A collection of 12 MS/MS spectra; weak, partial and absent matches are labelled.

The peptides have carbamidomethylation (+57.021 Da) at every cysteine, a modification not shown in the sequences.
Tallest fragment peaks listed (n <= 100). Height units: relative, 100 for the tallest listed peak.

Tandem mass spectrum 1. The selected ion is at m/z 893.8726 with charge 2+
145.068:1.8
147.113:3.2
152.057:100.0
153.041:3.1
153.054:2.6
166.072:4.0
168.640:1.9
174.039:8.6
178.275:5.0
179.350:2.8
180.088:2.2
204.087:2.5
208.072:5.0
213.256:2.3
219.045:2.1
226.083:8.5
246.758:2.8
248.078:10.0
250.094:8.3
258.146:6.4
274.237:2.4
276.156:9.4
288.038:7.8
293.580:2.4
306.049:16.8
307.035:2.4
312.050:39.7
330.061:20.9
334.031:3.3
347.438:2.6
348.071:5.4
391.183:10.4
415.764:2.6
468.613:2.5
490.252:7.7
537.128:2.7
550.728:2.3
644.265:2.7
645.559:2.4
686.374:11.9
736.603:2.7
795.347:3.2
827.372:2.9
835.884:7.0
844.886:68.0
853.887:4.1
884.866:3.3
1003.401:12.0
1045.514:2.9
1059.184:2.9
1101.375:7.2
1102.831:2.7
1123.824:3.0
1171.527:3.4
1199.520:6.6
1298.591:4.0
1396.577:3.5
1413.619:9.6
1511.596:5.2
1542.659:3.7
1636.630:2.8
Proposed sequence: S[+79.9663]RDSESTEEPVVDEK
How sure: about even, 50%
Competing matches: SRDSES[+79.9663]TEEPVVDEK, less likely, 30%; SRDS[+79.9663]ESTEEPVVDEK, less likely, 15%
Matched peaks (top candidate):
mz,ion
147.113,y1
258.146,y2-18
276.156,y2
391.183,y3
490.252,y4
550.728,b10-98^2
644.265,b6-98
686.374,y6
844.886,parent-98^2
884.866,parent-18^2
1003.401,b9-98
1045.514,y9
1101.375,b9
1199.520,b11-98
1298.591,b12-98
1396.577,b12
1413.619,b13-98
1511.596,b13
1542.659,b14-98

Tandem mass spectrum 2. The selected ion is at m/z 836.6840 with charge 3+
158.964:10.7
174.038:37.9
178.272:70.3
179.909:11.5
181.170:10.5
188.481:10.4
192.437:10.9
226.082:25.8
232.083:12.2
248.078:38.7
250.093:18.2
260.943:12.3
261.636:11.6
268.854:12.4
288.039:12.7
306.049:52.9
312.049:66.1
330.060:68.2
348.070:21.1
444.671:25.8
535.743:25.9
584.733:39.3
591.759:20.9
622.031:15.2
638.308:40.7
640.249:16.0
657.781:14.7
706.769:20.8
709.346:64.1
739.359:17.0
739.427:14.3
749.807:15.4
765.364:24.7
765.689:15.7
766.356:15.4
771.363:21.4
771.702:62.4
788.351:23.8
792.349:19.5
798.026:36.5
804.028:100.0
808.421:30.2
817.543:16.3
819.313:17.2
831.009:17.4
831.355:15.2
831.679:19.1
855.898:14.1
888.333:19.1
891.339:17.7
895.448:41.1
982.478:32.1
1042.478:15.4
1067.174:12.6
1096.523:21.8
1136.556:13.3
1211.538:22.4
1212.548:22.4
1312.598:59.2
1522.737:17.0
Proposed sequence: unknown

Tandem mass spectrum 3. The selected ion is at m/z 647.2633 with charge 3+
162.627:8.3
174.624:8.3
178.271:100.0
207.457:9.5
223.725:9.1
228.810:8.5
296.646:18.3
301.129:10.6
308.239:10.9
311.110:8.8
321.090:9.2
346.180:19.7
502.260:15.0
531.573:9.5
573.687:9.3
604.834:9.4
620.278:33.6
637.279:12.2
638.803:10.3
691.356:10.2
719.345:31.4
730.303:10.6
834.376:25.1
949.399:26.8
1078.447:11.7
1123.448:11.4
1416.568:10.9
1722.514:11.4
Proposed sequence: unassigned

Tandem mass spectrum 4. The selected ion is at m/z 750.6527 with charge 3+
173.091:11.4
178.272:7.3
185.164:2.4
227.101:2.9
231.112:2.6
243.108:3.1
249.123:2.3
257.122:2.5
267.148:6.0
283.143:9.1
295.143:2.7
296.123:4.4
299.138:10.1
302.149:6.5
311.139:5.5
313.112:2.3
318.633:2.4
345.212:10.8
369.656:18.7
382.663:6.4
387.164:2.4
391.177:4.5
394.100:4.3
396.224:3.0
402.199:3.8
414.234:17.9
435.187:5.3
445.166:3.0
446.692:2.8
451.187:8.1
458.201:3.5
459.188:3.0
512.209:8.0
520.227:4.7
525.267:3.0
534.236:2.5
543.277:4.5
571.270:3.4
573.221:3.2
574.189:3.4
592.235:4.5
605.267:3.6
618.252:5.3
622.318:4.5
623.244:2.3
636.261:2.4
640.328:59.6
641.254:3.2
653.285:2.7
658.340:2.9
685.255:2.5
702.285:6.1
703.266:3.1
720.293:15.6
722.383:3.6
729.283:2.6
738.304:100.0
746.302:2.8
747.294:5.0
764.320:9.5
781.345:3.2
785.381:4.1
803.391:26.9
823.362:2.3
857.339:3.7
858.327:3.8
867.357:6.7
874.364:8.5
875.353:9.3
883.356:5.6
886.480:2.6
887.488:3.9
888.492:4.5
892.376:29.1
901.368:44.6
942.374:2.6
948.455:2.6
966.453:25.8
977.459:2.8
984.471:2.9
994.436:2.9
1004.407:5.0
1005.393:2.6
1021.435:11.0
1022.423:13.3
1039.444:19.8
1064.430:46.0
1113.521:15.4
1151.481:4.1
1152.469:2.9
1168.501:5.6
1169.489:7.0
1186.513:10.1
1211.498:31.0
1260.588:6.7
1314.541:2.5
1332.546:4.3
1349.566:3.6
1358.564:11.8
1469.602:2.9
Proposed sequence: ATFDSNQQFFYYPES[+79.9663]PTK
How sure: almost certain, 98%
Competing matches: nothing close
Calculated mass: 2248.9354 Da | Backbone bonds with an ion: 12 of 17
Matched peaks:
mz,ion
173.091,b2
227.101,internal PE
231.112,internal TF-18
243.108,internal NQ
249.123,internal TF
257.122,internal QQ
267.148,internal FF-28
283.143,internal FY-28
295.143,internal FF
302.149,b3-18
311.139,internal FY
345.212,y3
369.656,y6^2
394.100,internal PES[+79.9663]
402.199,y7-98^2
414.234,y4-98
435.187,b4
445.166,internal DSNQ
451.187,y7^2
458.201,internal FFY
512.209,y4
543.277,y5-98
618.252,b6-18
623.244,y5-18
636.261,b6
640.328,y6-98
641.254,y5
720.293,y6-18
738.304,y6
746.302,b7-18
747.294,b7-17
764.320,b7
803.391,y7-98
874.364,b8-18
875.353,b8-17
883.356,y7-18
892.376,b8
901.368,y7
966.453,y8-98
1021.435,b9-18
1022.423,b9-17
1039.444,b9
1064.430,y8
1113.521,y9-98
1168.501,b10-18
1169.489,b10-17
1186.513,b10
1211.498,y9
1260.588,y10-98
1332.546,b11-17
1349.566,b11
1358.564,y10
1469.602,y11-17

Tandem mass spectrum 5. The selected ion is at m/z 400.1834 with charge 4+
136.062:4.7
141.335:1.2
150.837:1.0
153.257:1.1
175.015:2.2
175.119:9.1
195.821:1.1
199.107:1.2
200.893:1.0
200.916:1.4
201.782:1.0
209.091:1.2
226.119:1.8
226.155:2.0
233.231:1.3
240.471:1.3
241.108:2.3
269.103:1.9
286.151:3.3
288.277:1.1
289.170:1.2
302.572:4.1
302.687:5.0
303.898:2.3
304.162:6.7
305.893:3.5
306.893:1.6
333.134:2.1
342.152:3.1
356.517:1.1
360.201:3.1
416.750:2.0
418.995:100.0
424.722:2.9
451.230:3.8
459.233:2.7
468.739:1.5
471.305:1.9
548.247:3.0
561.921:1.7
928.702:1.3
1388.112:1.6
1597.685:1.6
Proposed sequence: RKS[+79.9663]IHDESNFER
How sure: almost certain, 98%
Competing matches: nothing close
Calculated mass: 1596.7046 Da | Backbone bonds with an ion: 3 of 11
Matched peaks:
mz,ion
175.119,y1
226.119,y3^2
286.151,y2-18
302.687,b5-98^2
304.162,y2
360.201,b6-98^2
424.722,b7-98^2
451.230,y3
548.247,b4-17

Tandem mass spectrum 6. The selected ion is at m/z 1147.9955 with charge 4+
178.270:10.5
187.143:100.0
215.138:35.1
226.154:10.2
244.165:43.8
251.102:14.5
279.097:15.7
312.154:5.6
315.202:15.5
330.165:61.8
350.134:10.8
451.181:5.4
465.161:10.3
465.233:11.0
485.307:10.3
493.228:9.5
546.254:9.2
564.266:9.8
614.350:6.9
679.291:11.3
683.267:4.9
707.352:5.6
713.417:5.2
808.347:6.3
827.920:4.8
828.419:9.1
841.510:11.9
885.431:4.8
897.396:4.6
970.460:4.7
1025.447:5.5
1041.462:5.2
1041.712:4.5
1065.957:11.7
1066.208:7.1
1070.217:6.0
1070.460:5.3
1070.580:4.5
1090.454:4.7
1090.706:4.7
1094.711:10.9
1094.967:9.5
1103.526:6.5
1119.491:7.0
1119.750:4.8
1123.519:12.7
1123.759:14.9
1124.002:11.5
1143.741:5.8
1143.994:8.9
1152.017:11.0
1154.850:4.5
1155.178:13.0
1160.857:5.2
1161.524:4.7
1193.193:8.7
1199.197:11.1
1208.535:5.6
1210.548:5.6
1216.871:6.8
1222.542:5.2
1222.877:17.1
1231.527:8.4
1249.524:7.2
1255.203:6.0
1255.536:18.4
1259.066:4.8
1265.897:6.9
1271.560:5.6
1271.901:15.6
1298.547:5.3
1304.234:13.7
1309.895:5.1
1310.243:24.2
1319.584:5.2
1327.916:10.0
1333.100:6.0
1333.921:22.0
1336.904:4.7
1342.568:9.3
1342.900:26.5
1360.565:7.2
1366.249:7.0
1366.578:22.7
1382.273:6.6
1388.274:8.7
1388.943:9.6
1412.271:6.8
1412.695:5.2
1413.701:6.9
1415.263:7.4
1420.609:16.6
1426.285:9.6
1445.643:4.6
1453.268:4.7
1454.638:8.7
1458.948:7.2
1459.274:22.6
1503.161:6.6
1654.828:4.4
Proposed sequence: TLDYADFADDSEEIKDEDVDHQTS[+79.9663]DLENNNNDKVEGLAPK
How sure: about even, 55%
Competing matches: TLDYADFADDSEEIKDEDVDHQT[+79.9663]SDLENNNNDKVEGLAPK, less likely, 35%; TLDYADFADDS[+79.9663]EEIKDEDVDHQTSDLENNNNDKVEGLAPK, less likely, 10%
Matched peaks (top candidate):
mz,ion
187.143,a2
215.138,b2
226.154,y2-18
244.165,y2
251.102,internal DY-28
279.097,internal DY
312.154,b3-18
315.202,y3
330.165,b3
350.134,internal DYA
465.161,internal DYAD
465.233,a4
485.307,y5
493.228,b4
546.254,b5-18
564.266,b5
614.350,y6
679.291,b6
713.417,y7
808.347,b7-18
827.920,y15^2
828.419,y15^2 isotope
841.510,y8
885.431,y16^2
897.396,b8
970.460,y18-98^2
1070.580,y10
1143.741,parent-17^4
1143.994,parent-17^4 isotope
1152.017,y20^2
1154.850,y30^3
1155.178,y30^3 isotope
1193.193,y31^3
1231.527,y32^3
1255.203,y33^3
1255.536,y33^3 isotope
1259.066,y22^2
1304.234,y34^3
1342.568,y35^3
1342.900,y35^3 isotope
1366.249,y36^3
1366.578,y36^3 isotope
1412.695,y13
1413.701,y13 isotope
1420.609,y37^3
1458.948,y38^3
1459.274,y38^3 isotope
1654.828,y15

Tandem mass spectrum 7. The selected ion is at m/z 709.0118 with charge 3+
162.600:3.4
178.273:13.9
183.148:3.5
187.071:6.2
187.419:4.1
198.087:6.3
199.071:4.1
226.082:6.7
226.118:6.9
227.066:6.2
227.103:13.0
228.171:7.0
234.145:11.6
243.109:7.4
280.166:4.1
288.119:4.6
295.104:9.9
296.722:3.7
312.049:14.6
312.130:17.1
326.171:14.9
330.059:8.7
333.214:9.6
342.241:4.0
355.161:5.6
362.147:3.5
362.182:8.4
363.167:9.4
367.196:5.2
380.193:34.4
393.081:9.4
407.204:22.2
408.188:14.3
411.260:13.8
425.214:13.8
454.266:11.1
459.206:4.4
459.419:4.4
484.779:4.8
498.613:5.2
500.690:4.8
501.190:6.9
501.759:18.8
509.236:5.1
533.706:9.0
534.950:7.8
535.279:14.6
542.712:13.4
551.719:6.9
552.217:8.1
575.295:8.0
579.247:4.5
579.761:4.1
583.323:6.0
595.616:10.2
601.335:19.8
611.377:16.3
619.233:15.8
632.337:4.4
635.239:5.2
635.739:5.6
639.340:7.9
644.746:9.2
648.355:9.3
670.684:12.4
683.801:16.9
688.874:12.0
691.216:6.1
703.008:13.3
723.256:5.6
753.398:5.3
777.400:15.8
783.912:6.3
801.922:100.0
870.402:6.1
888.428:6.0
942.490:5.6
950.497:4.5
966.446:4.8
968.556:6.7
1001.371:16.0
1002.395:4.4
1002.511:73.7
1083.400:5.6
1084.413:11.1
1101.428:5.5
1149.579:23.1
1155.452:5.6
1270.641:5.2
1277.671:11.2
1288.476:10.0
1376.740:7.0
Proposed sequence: QNS[+79.9663]IPEVKFPQELSDVSK
How sure: almost certain, 99%
Competing matches: nothing close
Calculated mass: 2124.0140 Da | Backbone bonds with an ion: 11 of 17
Matched peaks:
mz,ion
226.082,b2-17
226.118,internal PQ
227.103,internal PE
228.171,internal VK
234.145,y2
243.109,b2
312.130,b3-98
326.171,internal PEV
333.214,y3
355.161,internal PQE
393.081,b3-17
425.214,b4-98
454.266,internal PEVK
501.759,y9^2
575.295,y10^2
601.335,internal PEVKF
639.340,y11^2
648.355,y6
688.874,y12^2
703.008,parent-18^3
753.398,y13^2
777.400,y7
801.922,y14^2
888.428,y8-17
1002.511,y9
1149.579,y10
1277.671,y11
1376.740,y12

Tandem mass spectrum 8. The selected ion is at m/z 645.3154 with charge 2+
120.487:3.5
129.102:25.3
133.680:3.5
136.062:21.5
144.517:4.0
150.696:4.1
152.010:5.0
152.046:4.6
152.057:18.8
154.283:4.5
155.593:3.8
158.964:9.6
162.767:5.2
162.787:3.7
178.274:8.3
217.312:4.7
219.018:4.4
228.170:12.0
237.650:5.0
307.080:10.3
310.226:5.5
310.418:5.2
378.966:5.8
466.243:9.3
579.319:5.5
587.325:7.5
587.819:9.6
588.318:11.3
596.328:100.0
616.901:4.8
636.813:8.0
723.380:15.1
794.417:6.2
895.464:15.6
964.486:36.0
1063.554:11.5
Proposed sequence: KVS[+79.9663]TASAVSFGR
How sure: highly likely, 95%
Competing matches: nothing close
Calculated mass: 1288.6177 Da | Backbone bonds with an ion: 5 of 11
Matched peaks:
mz,ion
228.170,b2
466.243,y4
596.328,parent-98^2
723.380,y7
794.417,y8
895.464,y9
964.486,y10-98
1063.554,y11-98

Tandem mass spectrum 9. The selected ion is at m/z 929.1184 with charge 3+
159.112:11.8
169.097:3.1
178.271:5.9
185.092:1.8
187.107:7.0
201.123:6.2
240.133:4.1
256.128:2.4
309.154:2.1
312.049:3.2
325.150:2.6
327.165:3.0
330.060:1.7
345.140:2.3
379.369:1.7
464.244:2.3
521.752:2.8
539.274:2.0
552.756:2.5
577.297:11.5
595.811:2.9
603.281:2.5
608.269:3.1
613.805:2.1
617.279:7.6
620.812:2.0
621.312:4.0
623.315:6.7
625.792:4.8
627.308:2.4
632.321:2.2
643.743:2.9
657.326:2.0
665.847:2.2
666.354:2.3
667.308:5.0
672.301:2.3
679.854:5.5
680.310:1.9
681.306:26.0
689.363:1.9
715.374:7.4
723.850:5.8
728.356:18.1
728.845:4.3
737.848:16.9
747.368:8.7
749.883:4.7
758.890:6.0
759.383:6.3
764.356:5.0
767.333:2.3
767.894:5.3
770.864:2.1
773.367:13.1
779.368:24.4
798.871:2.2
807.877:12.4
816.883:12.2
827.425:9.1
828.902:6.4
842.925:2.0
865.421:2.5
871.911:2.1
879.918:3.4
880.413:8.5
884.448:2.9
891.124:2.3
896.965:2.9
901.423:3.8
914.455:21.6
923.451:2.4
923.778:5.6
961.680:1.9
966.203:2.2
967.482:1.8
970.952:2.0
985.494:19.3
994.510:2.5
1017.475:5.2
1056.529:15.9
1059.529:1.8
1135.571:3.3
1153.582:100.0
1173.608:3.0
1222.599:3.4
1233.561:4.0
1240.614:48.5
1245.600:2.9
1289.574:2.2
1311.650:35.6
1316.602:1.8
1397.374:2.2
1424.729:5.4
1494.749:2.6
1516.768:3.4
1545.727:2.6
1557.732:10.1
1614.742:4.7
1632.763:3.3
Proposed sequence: SVSS[+79.9663]PTKIHSEQLASPAASVTYTTSR
How sure: more likely than not, 65%
Competing matches: SVS[+79.9663]SPTKIHSEQLASPAASVTYTTSR, less likely, 25%; SVSSPT[+79.9663]KIHSEQLASPAASVTYTTSR, less likely, 5%
Matched peaks (top candidate):
mz,ion
159.112,a2
169.097,b2-18
185.092,internal SP
187.107,b2
201.123,internal VT
240.133,internal PAA
256.128,b3-18
327.165,internal ASPA
345.140,internal SEQ
464.244,y4
552.756,b10^2
577.297,y11^2
608.269,b11-18^2
617.279,b11^2
620.812,y12^2
627.308,y5
632.321,b12-98^2
672.301,b12-18^2
681.306,b12^2
728.356,y6
728.845,b13-18^2
737.848,b13^2
764.356,b14-18^2
767.333,b7
767.894,b15-98^2
773.367,b14^2
807.877,b15-18^2
816.883,b15^2
827.425,y7
880.413,b8
914.455,y8
967.482,y9-18
970.952,b19-18^2
985.494,y9
1017.475,b9
1056.529,y10
1135.571,b11-98
1153.582,y11
1222.599,y12-18
1240.614,y12
1311.650,y13
1424.729,y14
1545.727,b14
1614.742,b15-18
1632.763,b15

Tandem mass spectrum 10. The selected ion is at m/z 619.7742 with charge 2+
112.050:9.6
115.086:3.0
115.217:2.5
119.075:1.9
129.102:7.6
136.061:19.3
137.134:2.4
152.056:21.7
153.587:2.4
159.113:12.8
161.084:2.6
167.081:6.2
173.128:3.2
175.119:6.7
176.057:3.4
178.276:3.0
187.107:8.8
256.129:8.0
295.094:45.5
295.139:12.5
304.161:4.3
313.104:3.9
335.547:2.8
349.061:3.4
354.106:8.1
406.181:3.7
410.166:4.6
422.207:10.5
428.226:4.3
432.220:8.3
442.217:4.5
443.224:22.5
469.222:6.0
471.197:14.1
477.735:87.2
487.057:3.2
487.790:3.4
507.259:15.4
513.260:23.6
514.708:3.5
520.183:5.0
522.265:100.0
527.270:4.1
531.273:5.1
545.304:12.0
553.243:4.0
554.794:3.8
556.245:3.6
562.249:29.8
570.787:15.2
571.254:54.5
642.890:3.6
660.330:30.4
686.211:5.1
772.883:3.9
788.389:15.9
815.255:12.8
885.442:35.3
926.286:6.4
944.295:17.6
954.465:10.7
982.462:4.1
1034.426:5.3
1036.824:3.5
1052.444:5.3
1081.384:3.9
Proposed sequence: SVS[+79.9663]PQDIQER
How sure: almost certain, 99%
Competing matches: nothing close
Calculated mass: 1237.5340 Da | Backbone bonds with an ion: 8 of 9
Matched peaks:
mz,ion
159.113,a2
175.119,y1
187.107,b2
256.129,b3-98
304.161,y2
354.106,b3
432.220,y3
443.224,y7^2
477.735,y8-98^2
527.270,y9-98^2
545.304,y4
570.787,parent-98^2
660.330,y5
788.389,y6
885.442,y7
954.465,y8-98
1034.426,y8-18
1052.444,y8

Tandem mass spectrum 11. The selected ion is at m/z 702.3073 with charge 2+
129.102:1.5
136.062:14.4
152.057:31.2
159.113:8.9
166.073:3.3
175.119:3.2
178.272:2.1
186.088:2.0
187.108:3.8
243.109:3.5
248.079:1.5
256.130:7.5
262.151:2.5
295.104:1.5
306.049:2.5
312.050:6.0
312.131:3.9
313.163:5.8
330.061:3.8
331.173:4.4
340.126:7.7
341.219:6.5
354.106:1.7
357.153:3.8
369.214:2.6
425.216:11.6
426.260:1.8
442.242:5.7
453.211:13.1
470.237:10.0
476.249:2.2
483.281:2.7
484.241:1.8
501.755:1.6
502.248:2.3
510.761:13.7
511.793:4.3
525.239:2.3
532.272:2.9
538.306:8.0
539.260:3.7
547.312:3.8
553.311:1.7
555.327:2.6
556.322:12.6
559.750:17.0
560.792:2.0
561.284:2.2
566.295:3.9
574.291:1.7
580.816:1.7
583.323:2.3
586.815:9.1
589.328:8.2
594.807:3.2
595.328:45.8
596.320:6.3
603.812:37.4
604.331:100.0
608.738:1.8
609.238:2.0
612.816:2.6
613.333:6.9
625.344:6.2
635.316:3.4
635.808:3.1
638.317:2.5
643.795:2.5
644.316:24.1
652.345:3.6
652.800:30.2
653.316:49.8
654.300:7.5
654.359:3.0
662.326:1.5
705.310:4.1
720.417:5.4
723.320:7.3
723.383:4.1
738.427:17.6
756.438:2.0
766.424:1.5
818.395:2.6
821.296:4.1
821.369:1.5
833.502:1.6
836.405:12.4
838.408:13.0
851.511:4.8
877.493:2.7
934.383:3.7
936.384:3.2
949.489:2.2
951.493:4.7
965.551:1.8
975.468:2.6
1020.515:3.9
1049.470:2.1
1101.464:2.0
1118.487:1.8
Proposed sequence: GGAGNIIS[+79.9663]PKS[+79.9663]SR
How sure: highly likely, 85%
Competing matches: GGAGNIIS[+79.9663]PKSS[+79.9663]R, less likely, 10%
Calculated mass: 1402.6007 Da | Backbone bonds with an ion: 9 of 12
Matched peaks (top candidate):
mz,ion
175.119,y1
186.088,b3
243.109,b4
262.151,y2
331.173,y3-98
340.126,b5-17
341.219,internal NII
357.153,b5
442.242,a6
453.211,b6-17
470.237,b6
532.272,y9-98^2
555.327,a7
556.322,y5-98
566.295,b7-17
583.323,b7
652.345,b8-98
653.316,parent-98^2
654.300,y5
723.320,y6-98
821.296,y6
836.405,y7-98
877.493,b10-98
934.383,y7
949.489,y8-98
975.468,b10

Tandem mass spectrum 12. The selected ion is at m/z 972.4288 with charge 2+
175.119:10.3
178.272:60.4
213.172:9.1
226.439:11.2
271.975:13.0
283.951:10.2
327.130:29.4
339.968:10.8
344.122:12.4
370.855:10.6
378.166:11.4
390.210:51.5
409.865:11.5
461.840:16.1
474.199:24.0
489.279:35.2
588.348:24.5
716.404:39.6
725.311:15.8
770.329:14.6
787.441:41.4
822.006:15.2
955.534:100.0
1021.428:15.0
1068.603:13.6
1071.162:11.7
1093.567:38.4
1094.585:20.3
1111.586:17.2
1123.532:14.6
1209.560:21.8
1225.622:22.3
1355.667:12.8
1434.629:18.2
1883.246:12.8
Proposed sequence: ENTFENSS[+79.9663]PAAQVVSQR
How sure: highly likely, 85%
Competing matches: ENTFENS[+79.9663]SPAAQVVSQR, less likely, 15%
Calculated mass: 1942.8422 Da | Backbone bonds with an ion: 8 of 16
Matched peaks (top candidate):
mz,ion
175.119,y1
327.130,b3-18
378.166,internal TFE
390.210,y3
474.199,b4-18
489.279,y4
588.348,y5
716.404,y6
787.441,y7
955.534,y9
1111.586,y11-98
1209.560,y11
1225.622,y12-98
1434.629,y13-18

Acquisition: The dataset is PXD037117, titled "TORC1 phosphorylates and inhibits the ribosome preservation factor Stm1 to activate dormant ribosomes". Species listed for the study: Saccharomyces cerevisiae and Homo sapiens. Mass spectrometer: Orbitrap Fusion Lumos.